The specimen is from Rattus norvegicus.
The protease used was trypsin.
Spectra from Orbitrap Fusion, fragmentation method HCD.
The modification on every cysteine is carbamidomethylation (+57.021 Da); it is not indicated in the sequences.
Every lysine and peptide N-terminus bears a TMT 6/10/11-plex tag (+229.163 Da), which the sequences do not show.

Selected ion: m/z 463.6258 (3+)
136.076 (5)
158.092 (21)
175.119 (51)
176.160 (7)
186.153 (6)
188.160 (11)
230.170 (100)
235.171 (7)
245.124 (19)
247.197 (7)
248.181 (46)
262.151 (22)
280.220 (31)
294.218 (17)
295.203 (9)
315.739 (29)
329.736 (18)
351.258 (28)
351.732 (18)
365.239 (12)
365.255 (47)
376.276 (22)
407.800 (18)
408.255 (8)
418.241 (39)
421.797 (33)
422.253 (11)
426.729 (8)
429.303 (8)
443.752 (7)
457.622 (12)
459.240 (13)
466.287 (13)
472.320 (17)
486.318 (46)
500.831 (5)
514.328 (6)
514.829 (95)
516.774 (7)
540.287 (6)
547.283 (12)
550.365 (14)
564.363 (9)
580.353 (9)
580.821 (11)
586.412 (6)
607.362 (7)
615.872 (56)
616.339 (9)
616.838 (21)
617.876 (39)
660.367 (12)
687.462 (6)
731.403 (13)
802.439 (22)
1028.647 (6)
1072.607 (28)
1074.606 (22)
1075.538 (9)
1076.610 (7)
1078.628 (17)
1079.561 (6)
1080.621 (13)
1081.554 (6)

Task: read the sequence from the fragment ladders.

Neutral precursor mass: 1387.856 Da, from m/z 463.6258 at charge 3+.

Beginning at water plus a proton (19.018), read the y ions from the C-terminus:
y1 175.119: +156.101 = R
y2 262.151: +87.032 = S
y? 418.241: +156.090 = a gap that may be R, or G + V (this step gives no order)
y? 547.283: +129.042 = E
y? 660.367: +113.084 = L/I
y? 731.403: +71.036 = A
y? 802.439: +71.036 = A
From the last y ion up to MH+: 586.42 = K(+229.16) with the terminal +229.16

Sequence with mass gaps: KAALE{156.090}SR. Any L could be I.

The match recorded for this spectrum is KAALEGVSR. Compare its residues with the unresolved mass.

Gap 156.090 -> GV (156.090)
Peptide mass: 1387.855 Da (calculated).

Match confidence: confident, 99%
Interpreted peaks: [(175.119, "y1"), (262.151, "y2"), (418.241, "y4"), (547.283, "y5"), (660.367, "y6"), (731.403, "y7"), (802.439, "y8"), (294.218, "b1(2+)"), (329.736, "b2(2+)"), (365.255, "b3(2+)"), (421.797, "b4(2+)"), (486.318, "b5(2+)"), (1028.647, "b6"), (514.829, "b6(2+)"), (564.363, "b7(2+)"), (158.092, "y1-NH3"), (245.124, "y2-NH3"), (457.622, "precursor-H2O(3+)"), (230.170, "intact tag")]